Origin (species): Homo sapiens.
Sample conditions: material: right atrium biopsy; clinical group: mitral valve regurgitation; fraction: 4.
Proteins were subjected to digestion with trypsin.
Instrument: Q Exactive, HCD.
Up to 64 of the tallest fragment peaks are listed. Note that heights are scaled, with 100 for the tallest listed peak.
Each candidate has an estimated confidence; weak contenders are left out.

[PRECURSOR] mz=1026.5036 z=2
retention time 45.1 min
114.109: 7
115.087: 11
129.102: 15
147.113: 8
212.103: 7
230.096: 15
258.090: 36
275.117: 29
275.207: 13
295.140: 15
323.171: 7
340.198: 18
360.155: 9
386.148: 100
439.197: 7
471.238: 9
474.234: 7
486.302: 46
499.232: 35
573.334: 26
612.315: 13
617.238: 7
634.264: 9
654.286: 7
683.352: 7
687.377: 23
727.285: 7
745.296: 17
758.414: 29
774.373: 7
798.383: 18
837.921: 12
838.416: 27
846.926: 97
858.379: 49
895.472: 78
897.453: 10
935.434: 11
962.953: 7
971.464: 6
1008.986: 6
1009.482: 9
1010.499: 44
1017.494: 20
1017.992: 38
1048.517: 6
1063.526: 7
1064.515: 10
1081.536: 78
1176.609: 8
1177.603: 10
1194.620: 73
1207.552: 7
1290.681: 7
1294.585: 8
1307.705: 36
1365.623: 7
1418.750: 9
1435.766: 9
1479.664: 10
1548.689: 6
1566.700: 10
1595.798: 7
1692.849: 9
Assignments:
- y1-H2O, 129.102
- y1, 147.113
- internal-PN, 212.103
- internal-PC[+57.0215]-CO, 230.096
- internal-PC[+57.0215], 258.090
- y2, 275.207
- internal-PNK, 340.198
- b3, 360.155
- internal-PC[+57.0215]Q, 386.148
- b4-H2O, 439.197
- y4, 486.302
- internal-PC[+57.0215]QL, 499.232
- y5, 573.334
- internal-PC[+57.0215]QLL, 612.315
- b5, 617.238
- internal-PC[+57.0215]QLLA, 683.352
- y6, 687.377
- b6-H2O, 727.285
- b6, 745.296
- y7, 758.414
- y15-H2O(2+), 837.921
- y15-NH3(2+), 838.416
- y15(2+), 846.926
- b7, 858.379
- y8, 895.472
- y16(2+), 897.453
- b8, 971.464
- y9, 1010.499
- parent-H2O(2+), 1017.494
- parent-NH3(2+), 1017.992
- y10-H2O, 1063.526
- y10-NH3, 1064.515
- y10, 1081.536
- y11-H2O, 1176.609
- y11-NH3, 1177.603
- y11, 1194.620
- y12-NH3, 1290.681
- b11, 1294.585
- y12, 1307.705
- b12, 1365.623
- y13, 1435.766
- b13, 1479.664
- b14-H2O, 1548.689
- b14, 1566.700
- y14, 1595.798
- y15, 1692.849
Peptide candidates:
1) [-17.0265]-QFTPC[+57.0215]QLLADHANSPNKK (99%)
Mods: cyclisation to pyroglutamate on the N-terminus and carbamidomethylation on C5; Calculated mass: 2050.9895 Da; Precursor error: +1.6 ppm; Bonds covered: 15 of 17; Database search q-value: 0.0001; Protein match: Trifunctional enzyme subunit alpha, mitochondrial (HADHA, P40939); Residues: 743-760; Species: Homo sapiens; Residues whose order the peaks leave open: Q1-F2, P15-N16